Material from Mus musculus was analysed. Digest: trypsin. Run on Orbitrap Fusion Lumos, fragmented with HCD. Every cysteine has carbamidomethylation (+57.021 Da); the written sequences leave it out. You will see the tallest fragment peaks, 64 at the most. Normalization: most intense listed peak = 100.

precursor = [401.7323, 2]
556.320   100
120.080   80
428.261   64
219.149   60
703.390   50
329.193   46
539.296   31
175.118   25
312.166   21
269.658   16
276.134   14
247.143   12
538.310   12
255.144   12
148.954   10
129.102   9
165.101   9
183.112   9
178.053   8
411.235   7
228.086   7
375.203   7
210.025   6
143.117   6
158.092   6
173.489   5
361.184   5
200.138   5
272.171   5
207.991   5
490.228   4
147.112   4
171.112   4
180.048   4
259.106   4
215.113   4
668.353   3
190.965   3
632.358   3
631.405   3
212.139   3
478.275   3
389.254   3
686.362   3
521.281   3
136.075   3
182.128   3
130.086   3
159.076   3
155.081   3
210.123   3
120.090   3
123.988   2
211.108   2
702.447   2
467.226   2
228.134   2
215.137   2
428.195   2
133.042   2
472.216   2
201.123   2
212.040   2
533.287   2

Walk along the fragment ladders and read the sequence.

In neutral form, the 2+ precursor at m/z 401.7323 has a mass of 801.450 Da.

With water plus a proton (19.018) as the starting point, the y ladder from the C-terminus reads:
y1 175.118: +156.100 = R
y2 272.171: +97.053 = P
y3 329.193: +57.022 = G
y4 428.261: +99.068 = V
y5 556.320: +128.059 = Q
y6 703.390: +147.070 = F
From the last y ion to the whole peptide (MH+): 99.07 = V

b ions read from the N-terminal end; the starting point is a proton (1.007):
b2 247.143: +246.136 = a gap consistent with F + V
b3 375.203: +128.060 = Q

Calculated mass 801.450 Da; matched peptide VFQVGPR.

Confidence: 0.99
Peak identities:
175.12: y1 +R
272.17: y2 +P
329.19: y3 +G
428.26: y4 +V
556.32: y5 +Q
703.39: y6 +F
247.14: b2 +VF
375.20: b3 +Q
158.09: y1-17
255.14: y2-17
312.17: y3-17
411.24: y4-17
539.30: y5-17
686.36: y6-17
219.15: a2
155.08: internal GP
200.14: internal QV-28
228.13: internal QV
276.13: internal FQ
120.08: imm F